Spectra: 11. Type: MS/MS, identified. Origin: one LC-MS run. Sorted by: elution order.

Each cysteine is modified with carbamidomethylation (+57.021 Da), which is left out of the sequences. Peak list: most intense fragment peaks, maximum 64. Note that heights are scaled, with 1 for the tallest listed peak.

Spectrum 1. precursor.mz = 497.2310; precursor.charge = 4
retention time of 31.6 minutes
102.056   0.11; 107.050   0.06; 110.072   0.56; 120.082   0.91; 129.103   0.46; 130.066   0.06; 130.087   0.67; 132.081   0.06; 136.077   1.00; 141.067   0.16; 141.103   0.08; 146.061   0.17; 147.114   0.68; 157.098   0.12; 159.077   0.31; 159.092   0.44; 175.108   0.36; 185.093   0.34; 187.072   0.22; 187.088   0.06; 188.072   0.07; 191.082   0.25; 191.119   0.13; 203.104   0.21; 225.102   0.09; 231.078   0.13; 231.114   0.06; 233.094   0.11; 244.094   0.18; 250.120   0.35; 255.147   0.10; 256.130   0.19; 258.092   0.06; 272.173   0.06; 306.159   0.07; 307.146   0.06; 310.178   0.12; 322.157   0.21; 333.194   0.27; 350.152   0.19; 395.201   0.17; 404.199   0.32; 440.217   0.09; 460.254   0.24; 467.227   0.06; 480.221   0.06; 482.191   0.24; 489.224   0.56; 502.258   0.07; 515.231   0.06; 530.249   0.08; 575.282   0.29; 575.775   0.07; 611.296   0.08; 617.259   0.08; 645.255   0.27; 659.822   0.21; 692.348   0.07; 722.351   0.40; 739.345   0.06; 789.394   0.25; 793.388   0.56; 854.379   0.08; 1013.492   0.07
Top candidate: NYGDAFPAHSHPGSTHYK (high)
Bond coverage: 7 of 17
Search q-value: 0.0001
From protein: Large ribosomal subunit protein uL2m (CAALFM_C300450CA, Q5A7P6)
Protein's organism: Candida albicans
Precursor neutral mass: 1984.895 Da
Residues the ladder does not order: N1-F6, S10-H11, P12-H16
Assigned peaks:
  110.072 imm. H
  120.082 imm. F
  129.103 y1-H2O
  130.087 y1-NH3
  136.077 imm. Y
  147.114 y1
  244.094 int GDA
  250.120 a2
  306.159 int PAH
  307.146 a3
  310.178 y2
  395.201 y7++
  440.217 y12+++
  480.221 int PGSTH
  530.249 int PAHSH
  575.775 y10++
  611.296 y11++
  659.822 y12++
  789.394 y7
  1013.492 y9

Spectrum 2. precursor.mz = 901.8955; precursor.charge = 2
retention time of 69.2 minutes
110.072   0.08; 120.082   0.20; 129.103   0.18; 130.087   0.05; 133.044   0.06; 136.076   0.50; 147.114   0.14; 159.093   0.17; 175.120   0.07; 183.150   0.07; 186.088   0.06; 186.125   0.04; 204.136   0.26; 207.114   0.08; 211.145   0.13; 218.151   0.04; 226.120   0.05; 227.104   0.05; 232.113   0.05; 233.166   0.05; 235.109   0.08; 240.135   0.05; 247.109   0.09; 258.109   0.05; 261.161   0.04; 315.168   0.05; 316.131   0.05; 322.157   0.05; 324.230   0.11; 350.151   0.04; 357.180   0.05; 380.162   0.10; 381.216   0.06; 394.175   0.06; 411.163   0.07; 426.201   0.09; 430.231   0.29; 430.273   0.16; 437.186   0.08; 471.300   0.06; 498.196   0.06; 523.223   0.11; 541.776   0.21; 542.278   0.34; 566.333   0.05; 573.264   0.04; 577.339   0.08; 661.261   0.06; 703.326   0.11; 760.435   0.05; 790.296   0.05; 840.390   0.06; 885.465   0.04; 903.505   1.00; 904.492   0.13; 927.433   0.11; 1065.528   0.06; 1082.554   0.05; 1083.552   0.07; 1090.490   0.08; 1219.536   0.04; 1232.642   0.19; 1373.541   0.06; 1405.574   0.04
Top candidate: FSYWEYSHGTDPEGK (very high)
Bond coverage: 9 of 14
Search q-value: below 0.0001
From protein: Oxidoreductase (CAALFM_C502740WA, Q5AG85)
Protein's organism: Candida albicans
Precursor neutral mass: 1801.776 Da
Residues the ladder does not order: F1-S2, Y3-W4, G9-D11, P12-E13
Assigned peaks:
  110.072 imm. H
  120.082 imm. F
  129.103 y1-H2O
  130.087 y1-NH3
  136.076 imm. Y
  147.114 y1
  159.093 imm. W
  186.125 y2-H2O
  204.136 y2
  207.114 a2
  235.109 b2
  315.168 y3-H2O
  380.162 b3-H2O
  411.163 int HGTD
  430.231 y4
  437.186 int SYW
  703.326 y7
  840.390 y8
  927.433 y9
  1090.490 y10
  1219.536 y11
  1373.541 b11

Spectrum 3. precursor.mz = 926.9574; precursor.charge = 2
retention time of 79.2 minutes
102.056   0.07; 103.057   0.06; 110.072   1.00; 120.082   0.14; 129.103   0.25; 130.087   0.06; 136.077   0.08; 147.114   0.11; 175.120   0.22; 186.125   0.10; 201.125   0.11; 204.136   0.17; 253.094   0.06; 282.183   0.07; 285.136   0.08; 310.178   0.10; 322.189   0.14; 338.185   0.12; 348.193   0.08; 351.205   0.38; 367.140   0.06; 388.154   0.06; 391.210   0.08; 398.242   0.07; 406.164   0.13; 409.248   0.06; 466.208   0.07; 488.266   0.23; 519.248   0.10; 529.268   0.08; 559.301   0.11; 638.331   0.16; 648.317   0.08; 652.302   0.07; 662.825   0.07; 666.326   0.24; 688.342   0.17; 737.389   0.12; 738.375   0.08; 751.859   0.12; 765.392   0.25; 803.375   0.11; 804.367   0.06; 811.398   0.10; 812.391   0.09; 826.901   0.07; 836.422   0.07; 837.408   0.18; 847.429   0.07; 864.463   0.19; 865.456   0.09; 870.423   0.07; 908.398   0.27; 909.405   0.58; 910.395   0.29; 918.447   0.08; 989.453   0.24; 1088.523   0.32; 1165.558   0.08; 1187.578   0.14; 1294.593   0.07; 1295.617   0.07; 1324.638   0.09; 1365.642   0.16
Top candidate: ISVNDHVVWDEAHFGK (very high)
Bond coverage: 13 of 15
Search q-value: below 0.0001
From protein: Dolichyl-phosphate-mannose--protein mannosyltransferase 2 (PMT2, Q5ADM9)
Protein's organism: Candida albicans
Precursor neutral mass: 1851.900 Da
Residues the ladder does not order: V3-D5
Assigned peaks:
  102.056 imm. E
  110.072 imm. H
  120.082 imm. F
  129.103 y1-H2O
  130.087 y1-NH3
  147.114 y1
  186.125 y2-H2O
  201.125 b2
  204.136 y2
  253.094 int DH
  282.183 b3-H2O
  285.136 int HF
  351.205 y3
  367.140 int NDH
  466.208 int VNDH
  488.266 y4
  529.268 b5
  559.301 y5
  638.331 a6
  648.317 b6-H2O
  662.825 y11++
  666.326 b6
  688.342 y6
  751.859 b13++
  765.392 b7
  803.375 y7
  826.901 y14++
  847.429 b8-NH3
  864.463 b8
  870.423 y15++
  918.447 p-NH3++
  989.453 y8
  1088.523 y9
  1165.558 b10
  1187.578 y10
  1324.638 y11
  1365.642 b12

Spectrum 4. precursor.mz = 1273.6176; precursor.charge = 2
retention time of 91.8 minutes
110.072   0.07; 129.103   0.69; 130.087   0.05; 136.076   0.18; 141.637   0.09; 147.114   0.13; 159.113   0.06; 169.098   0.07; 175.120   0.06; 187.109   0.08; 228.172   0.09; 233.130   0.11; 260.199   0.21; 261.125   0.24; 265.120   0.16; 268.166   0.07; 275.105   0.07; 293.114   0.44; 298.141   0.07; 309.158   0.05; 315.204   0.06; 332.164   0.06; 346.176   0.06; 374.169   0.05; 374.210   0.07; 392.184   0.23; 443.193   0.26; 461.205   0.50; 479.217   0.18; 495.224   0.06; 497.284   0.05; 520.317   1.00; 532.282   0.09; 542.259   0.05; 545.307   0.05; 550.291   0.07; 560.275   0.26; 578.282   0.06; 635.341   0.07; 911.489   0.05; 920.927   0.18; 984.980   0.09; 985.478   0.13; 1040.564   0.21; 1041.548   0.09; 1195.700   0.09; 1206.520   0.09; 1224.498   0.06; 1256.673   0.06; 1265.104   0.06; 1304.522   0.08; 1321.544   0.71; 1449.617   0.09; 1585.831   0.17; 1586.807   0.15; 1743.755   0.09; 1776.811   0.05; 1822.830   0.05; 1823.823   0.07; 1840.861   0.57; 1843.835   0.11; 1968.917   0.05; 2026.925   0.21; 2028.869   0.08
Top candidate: EYVSVKPPNGESCSTYLDPYIK (very high)
Bond coverage: 10 of 21
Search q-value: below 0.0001
From protein: Pleiotropic ABC efflux transporter of multiple drugs CDR1 (CDR1, Q5ANA3)
Protein's organism: Candida albicans
Precursor neutral mass: 2545.221 Da
Residues the ladder does not order: E1-Y2, P7-T15, Y16-L17, P19-Y20
Assigned peaks:
  129.103 y1-H2O
  130.087 y1-NH3
  136.076 imm. Y
  147.114 y1
  159.113 int VS-CO
  169.098 int VS-H2O
  187.109 int VS
  228.172 int VK
  233.130 int PY-CO
  260.199 y2
  261.125 int PY
  265.120 a2
  275.105 b2-H2O
  293.114 b2
  309.158 int PPN
  315.204 int SVK
  374.169 b3-H2O
  374.210 int PYI
  392.184 b3
  461.205 b4-H2O
  479.217 b4
  495.224 int PPNGE
  520.317 y4
  550.291 a5
  560.275 b5-H2O
  578.282 b5
  635.341 y5
  911.489 y7
  920.927 y16++
  984.980 y17++
  985.478 y17++ 13C
  1265.104 p-NH3++
  1822.830 y16-H2O
  1823.823 y16-NH3
  1840.861 y16
  1968.917 y17
  2026.925 b18

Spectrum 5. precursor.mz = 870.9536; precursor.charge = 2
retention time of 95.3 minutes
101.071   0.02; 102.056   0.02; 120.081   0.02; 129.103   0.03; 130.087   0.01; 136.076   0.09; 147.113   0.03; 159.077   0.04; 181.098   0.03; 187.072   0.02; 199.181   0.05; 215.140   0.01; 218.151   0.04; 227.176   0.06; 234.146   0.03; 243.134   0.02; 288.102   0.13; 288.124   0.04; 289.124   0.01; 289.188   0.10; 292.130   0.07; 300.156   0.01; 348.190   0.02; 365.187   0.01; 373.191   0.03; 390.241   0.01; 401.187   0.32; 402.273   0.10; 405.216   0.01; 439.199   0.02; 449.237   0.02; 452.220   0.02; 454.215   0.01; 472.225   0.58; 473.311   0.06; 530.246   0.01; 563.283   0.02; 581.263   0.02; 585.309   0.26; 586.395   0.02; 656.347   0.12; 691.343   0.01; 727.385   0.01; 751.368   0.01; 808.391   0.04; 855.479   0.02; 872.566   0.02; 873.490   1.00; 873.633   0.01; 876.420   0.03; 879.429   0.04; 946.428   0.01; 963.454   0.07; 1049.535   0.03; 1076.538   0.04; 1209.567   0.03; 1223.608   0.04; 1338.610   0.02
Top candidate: LLYQFLSGQQNTNSK (high)
Bond coverage: 12 of 14
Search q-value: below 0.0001
From protein: Mitochondrial aspartate-glutamate transporter AGC1 (AGC1, Q5AL11)
Protein's organism: Candida albicans
Precursor neutral mass: 1739.893 Da
Residues the ladder does not order: G8-Q9
Assigned peaks:
  101.071 imm. Q
  120.081 imm. F
  129.103 y1-H2O
  130.087 y1-NH3
  136.076 imm. Y
  147.113 y1
  199.181 a2
  227.176 b2
  234.146 y2
  348.190 y3
  390.241 b3
  449.237 y4
  563.283 y5
  691.343 y6
  876.420 y8
  946.428 y9-NH3
  963.454 y9
  1076.538 y10
  1223.608 y11
Another precursor seems to contribute: TGEIECGLAGGIESMSK, 2+, precursor 869.91. Ions: b2 159.077, y3 365.187, y4 452.220, b5 530.246, y5 581.263, y7 751.368, y8 808.391, y9 879.429, y11 1049.535, y12 1209.567, y13 1338.610

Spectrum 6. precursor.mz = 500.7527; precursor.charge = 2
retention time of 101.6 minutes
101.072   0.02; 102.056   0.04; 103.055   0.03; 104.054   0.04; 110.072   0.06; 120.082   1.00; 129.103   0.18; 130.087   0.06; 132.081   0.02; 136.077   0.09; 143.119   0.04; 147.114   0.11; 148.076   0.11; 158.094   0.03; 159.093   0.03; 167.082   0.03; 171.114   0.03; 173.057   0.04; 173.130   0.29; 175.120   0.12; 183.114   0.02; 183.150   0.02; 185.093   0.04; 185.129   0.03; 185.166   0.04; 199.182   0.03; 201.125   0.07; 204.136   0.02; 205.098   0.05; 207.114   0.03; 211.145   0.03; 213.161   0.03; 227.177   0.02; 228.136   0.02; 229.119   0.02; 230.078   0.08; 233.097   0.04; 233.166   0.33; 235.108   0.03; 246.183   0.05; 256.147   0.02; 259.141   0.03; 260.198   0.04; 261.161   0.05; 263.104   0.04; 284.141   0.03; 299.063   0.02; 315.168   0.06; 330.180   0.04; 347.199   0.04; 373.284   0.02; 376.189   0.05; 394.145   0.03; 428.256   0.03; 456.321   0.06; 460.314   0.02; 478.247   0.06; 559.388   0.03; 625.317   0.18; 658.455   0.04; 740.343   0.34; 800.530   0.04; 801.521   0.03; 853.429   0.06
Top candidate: FLDFMATR (very high)
Bond coverage: 5 of 7
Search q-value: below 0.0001
From protein: Rax1p (RAX1, Q5ANJ8)
Protein's organism: Candida albicans
Precursor neutral mass: 999.491 Da
Residues the ladder does not order: M5-T7
Assigned peaks:
  104.054 imm. M
  120.082 imm. F
  158.094 y1-NH3
  175.120 y1
  201.125 int LD-CO
  229.119 int LD
  233.166 a2
  235.108 int DF-CO
  259.141 y2-NH3
  261.161 b2
  263.104 int DF
  330.180 y3-NH3
  376.189 b3
  394.145 int DFM
  478.247 y4
  625.317 y5
  740.343 y6
  853.429 y7

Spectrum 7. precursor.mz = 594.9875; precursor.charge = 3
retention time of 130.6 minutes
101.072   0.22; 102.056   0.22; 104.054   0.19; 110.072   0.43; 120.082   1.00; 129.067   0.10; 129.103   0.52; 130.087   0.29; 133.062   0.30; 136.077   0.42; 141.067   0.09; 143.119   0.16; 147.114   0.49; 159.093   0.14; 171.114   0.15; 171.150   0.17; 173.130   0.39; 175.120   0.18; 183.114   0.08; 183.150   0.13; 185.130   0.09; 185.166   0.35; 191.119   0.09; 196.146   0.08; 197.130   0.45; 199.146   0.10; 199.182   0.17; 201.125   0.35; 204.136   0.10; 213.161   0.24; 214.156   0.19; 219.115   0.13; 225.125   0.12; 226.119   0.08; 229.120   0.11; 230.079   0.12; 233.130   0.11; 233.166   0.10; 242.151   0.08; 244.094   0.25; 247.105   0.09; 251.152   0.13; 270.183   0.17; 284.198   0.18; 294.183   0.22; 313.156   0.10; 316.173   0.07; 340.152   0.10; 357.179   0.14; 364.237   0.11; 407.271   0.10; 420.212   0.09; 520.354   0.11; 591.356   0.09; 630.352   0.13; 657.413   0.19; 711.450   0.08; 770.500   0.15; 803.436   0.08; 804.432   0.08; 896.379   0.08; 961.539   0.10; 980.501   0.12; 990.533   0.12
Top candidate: QLDQANDEVLHLLFK (very high)
Bond coverage: 8 of 14
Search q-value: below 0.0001
From protein: Sugar phosphate phosphatase (HRT2, A0A1D8PLC6)
Protein's organism: Candida albicans
Precursor neutral mass: 1781.941 Da
Residues the ladder does not order: Q1-L2, Q4-V9
Assigned peaks:
  101.072 a1
  102.056 imm. E
  110.072 imm. H
  120.082 imm. F
  129.103 y1-H2O
  130.087 y1-NH3
  147.114 y1
  204.136 y3++
  214.156 a2
  225.125 b2-NH3
  242.151 b2
  294.183 y2
  340.152 b3-NH3
  357.179 b3
  364.237 int LHL
  407.271 y3
  520.354 y4
  657.413 y5
  770.500 y6
  896.379 b8-H2O

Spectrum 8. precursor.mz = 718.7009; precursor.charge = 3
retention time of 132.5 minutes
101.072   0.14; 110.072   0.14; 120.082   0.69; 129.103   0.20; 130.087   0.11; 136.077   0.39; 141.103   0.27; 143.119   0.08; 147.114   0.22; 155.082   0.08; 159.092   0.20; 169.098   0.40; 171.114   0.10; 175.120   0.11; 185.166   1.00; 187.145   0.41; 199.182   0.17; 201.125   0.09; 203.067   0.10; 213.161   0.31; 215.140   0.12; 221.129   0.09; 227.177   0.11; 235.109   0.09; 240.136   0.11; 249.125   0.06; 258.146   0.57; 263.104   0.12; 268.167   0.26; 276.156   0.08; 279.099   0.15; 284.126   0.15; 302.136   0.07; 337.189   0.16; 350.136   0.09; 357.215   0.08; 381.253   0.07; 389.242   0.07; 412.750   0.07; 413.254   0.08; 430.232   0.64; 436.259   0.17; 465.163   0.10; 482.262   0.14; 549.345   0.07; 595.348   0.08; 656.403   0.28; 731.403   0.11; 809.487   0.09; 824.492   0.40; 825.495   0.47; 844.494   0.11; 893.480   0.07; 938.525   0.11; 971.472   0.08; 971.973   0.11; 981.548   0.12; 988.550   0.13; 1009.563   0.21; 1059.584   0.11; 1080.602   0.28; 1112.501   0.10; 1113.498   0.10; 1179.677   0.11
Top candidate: IVSDFDFTTFHLSTLPGEK (high)
Bond coverage: 6 of 18
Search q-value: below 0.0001
From protein: Arp2/3 complex 34 kDa subunit (ARC35, Q5AA47)
Protein's organism: Candida albicans
Precursor neutral mass: 2153.081 Da
Residues the ladder does not order: I1-V2, S3-F10, H11-L12, S13-L15, P16-G17
Assigned peaks:
  110.072 imm. H
  120.082 imm. F
  129.103 y1-H2O
  130.087 y1-NH3
  147.114 y1
  185.166 a2
  213.161 b2
  258.146 y2-H2O
  268.167 int LPG
  276.156 y2
  284.126 int PGE
  302.136 int VSD
  350.136 int SDF
  430.232 y4
  465.163 int SDFD
  731.403 y7
  971.472 y17++
  971.973 y17++ 13C
  981.548 y9

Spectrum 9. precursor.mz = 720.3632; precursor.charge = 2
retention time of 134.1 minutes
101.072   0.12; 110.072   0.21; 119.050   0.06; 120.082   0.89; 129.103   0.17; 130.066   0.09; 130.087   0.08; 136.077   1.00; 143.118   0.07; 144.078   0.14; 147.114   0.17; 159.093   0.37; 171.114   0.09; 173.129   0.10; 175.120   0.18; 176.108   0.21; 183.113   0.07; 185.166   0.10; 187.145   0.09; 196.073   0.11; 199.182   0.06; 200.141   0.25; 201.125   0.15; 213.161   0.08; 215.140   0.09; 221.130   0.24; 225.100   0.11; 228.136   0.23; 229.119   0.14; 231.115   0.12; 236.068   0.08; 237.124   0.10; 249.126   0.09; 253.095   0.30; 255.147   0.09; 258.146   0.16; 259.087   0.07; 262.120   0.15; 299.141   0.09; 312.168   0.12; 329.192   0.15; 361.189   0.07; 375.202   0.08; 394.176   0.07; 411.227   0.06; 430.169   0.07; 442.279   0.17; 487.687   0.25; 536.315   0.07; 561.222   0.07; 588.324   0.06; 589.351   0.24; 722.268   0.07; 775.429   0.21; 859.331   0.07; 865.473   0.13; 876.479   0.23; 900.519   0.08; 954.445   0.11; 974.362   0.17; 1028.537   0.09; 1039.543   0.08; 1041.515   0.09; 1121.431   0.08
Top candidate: FTYYTLDFLEK (very high)
Bond coverage: 5 of 10
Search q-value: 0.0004
From protein: GPI-anchor transamidase (GPI8, Q59PU4)
Protein's organism: Candida albicans
Precursor neutral mass: 1438.712 Da
Residues the ladder does not order: F1-T2, T5-D7, F8-E10
Assigned peaks:
  120.082 imm. F
  129.103 y1-H2O
  130.087 y1-NH3
  136.077 imm. Y
  147.114 y1
  221.130 a2
  231.115 b2-H2O
  249.126 b2
  258.146 y2-H2O
  394.176 b3-H2O
  536.315 y4
  865.473 y7
  1028.537 y8

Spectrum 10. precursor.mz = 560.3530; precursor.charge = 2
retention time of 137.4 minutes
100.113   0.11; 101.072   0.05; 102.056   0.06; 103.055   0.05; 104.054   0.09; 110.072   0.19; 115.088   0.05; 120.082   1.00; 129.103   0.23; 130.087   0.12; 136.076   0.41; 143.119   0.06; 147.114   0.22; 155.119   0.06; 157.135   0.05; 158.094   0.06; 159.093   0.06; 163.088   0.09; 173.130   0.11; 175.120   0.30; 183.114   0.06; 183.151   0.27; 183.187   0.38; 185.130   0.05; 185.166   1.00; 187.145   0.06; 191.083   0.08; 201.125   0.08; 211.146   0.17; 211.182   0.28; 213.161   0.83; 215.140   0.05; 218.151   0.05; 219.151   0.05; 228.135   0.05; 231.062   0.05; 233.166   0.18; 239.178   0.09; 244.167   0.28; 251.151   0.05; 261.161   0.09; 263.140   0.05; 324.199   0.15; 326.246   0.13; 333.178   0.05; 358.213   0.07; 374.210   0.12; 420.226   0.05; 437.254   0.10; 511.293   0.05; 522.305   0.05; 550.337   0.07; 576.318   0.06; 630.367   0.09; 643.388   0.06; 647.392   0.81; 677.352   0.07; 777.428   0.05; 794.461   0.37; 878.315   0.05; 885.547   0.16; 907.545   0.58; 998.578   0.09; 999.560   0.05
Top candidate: LVLFPLYVR (very high)
Bond coverage: 6 of 8
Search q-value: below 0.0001
From protein: Membrane insertase (CAALFM_C701600WA, Q5AGX4)
Protein's organism: Candida albicans
Precursor neutral mass: 1118.691 Da
Residues the ladder does not order: L1-V2, Y7-V8
Assigned peaks:
  120.082 imm. F
  136.076 imm. Y
  158.094 y1-NH3
  175.120 y1
  183.151 int PL-CO
  185.166 a2
  211.146 int PL
  213.161 b2
  233.166 int LF-CO
  261.161 int LF
  263.140 int YV
  324.199 y5++
  326.246 b3
  358.213 int LFP
  374.210 int PLY
  420.226 y3-NH3
  437.254 y3
  550.337 y4
  630.367 y5-NH3
  647.392 y5
  777.428 y6-NH3
  794.461 y6
  907.545 y7

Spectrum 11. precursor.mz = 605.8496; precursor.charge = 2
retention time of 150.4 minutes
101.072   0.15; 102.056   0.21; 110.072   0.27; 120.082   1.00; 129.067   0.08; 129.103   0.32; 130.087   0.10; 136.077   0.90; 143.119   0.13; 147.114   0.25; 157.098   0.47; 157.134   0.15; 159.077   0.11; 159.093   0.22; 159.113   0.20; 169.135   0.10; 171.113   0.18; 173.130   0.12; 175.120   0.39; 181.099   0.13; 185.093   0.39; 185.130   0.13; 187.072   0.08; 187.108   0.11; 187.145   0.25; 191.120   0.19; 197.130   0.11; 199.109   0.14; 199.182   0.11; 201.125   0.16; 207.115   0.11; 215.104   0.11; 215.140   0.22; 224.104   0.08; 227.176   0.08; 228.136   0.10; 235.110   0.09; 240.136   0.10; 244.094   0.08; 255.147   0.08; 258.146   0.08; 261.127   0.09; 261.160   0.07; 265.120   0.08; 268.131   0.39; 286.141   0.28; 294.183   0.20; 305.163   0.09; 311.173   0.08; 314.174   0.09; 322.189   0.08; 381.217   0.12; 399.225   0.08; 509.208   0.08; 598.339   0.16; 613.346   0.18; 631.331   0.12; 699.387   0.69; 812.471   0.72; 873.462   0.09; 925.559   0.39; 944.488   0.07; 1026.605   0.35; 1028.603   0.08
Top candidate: SPTLLTYLFR (very high)
Bond coverage: 7 of 9
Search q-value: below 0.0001
From protein: Peroxisome assembly protein 12 (PEX12, A0A1D8PGB2)
Protein's organism: Candida albicans
Precursor neutral mass: 1209.685 Da
Residues the ladder does not order: S1-P2, Y7-L8
Assigned peaks:
  120.082 imm. F
  136.077 imm. Y
  157.098 a2
  171.113 int PT-CO
  175.120 y1
  181.099 int PT-H2O
  185.093 b2
  187.145 int TL-CO
  197.130 int TL-H2O
  199.109 int PT
  199.182 int LL-CO
  215.140 int TL
  227.176 int LL
  258.146 a3
  261.160 int LF
  265.120 int TY
  268.131 b3-H2O
  286.141 b3
  305.163 y2-NH3
  322.189 y2
  381.217 b4-H2O
  399.225 b4
  598.339 y4
  699.387 y5
  812.471 y6
  925.559 y7
  1026.605 y8

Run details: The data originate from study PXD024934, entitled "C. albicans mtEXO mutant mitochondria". Organism: Candida albicans. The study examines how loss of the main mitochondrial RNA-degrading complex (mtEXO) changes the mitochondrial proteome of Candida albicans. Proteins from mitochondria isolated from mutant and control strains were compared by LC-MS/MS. The proteins were cleaved with trypsin. Fragmentation by HCD; spectra measured on LTQ Orbitrap Elite.